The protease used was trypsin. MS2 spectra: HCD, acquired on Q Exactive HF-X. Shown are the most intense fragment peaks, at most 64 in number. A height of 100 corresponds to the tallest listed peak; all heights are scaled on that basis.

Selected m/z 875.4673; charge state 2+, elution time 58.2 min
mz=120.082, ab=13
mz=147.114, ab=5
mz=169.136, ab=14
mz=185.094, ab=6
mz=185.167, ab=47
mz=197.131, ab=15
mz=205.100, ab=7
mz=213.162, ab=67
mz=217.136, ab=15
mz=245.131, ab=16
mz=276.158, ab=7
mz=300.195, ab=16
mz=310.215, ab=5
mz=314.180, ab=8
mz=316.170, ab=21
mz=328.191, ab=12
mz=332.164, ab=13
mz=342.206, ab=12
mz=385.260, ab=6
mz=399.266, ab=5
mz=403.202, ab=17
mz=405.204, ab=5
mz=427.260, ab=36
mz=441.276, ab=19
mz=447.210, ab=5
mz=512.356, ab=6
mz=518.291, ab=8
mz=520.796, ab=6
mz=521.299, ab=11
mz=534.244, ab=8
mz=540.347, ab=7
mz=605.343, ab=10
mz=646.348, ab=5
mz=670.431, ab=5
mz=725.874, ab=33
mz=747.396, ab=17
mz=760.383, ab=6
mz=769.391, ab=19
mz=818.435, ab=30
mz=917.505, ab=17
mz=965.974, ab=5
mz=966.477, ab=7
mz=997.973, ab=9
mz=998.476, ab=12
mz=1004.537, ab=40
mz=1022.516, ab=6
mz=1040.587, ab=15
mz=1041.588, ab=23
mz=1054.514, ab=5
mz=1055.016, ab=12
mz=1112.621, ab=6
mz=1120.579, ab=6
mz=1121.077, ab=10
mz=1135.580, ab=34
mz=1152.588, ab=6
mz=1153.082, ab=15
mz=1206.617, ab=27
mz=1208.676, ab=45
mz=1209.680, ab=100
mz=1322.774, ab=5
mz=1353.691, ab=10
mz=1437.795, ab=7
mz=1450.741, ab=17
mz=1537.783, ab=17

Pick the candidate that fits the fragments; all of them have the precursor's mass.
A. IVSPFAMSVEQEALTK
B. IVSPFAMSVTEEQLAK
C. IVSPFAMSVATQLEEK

IVSPFAMSVATQLEEK, choice C. The counts of b and y ions that match are 13 for A, 13 for B and 18 for C.

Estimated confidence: almost certain, 99%
Fragment ions: 120.082 = imm. F, 147.114 = y1, 185.094 = SP internal, 185.167 = a2, 213.162 = b2, 217.136 = PF-28 internal, 245.131 = PF internal, 276.158 = y2, 300.195 = b3, 316.170 = PFA internal, 332.164 = SPF internal, 403.202 = SPFA internal, 405.204 = y3, 447.210 = PFAM internal, 518.291 = y4, 534.244 = PFAMS internal, 646.348 = y5, 725.874 = y13^2, 747.396 = y6, 760.383 = y14-18^2, 769.391 = y14^2, 818.435 = y7, 917.505 = y8, 1004.537 = y9, 1135.580 = y10, 1206.617 = y11, 1353.691 = y12, 1450.741 = y13, 1537.783 = y14